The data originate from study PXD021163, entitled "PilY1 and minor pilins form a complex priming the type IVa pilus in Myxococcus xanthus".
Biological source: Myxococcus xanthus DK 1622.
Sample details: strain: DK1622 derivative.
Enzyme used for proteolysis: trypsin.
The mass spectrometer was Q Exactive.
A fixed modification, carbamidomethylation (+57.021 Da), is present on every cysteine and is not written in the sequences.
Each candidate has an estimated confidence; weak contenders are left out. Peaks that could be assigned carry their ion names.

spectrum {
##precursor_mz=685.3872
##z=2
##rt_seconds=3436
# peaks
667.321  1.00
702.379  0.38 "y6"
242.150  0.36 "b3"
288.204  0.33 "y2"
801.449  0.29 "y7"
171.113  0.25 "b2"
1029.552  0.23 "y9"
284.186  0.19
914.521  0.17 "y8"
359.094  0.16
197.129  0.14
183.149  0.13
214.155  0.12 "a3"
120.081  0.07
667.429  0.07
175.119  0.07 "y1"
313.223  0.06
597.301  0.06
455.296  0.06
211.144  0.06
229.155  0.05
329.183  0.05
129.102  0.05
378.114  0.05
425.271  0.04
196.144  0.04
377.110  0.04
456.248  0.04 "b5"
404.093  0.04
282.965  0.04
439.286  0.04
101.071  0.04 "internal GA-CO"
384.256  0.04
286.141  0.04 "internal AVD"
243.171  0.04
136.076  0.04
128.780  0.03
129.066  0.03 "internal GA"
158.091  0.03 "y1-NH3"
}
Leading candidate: LGAVDLVGELDLR
Estimated probability: 0.99
Modifications: none
Molecular formula: C60H104N16O20
Bonds covered: 8 of 12
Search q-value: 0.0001
Protein match: Flagellar motor protein (MXAN_4440, Q1D412)
Species: Myxococcus xanthus